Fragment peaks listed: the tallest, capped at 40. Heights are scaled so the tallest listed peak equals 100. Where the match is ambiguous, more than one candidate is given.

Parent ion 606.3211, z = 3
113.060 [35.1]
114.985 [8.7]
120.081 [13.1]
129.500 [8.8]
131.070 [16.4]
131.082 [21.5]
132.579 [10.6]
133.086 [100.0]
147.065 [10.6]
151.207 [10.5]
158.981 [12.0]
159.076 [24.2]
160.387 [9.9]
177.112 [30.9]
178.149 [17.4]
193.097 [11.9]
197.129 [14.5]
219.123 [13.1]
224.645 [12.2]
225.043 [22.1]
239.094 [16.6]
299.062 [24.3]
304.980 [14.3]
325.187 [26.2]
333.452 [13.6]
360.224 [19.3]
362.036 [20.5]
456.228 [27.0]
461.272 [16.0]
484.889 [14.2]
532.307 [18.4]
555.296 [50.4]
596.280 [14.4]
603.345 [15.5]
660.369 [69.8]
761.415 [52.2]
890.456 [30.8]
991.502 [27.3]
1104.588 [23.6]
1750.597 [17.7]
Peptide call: SAPLNMVITETGAATAAAK (very high, 99%)
Mods: none
Calculated monoisotopic mass: 1815.9400 Da
Mass error: +0.8 ppm
Cleavages seen: 10 of 18
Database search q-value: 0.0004
Measured neutral mass: 1815.941 Da
Assignments:
131.082	a2
159.076	b2
325.187	int PLN
360.224	y4
456.228	int PLNM
461.272	y5
532.307	y6
555.296	int PLNMV
596.280	b6-H2O
603.345	y7
660.369	y8
761.415	y9
890.456	y10
991.502	y11
1104.588	y12

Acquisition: The protein sample was treated with trypsin for digestion.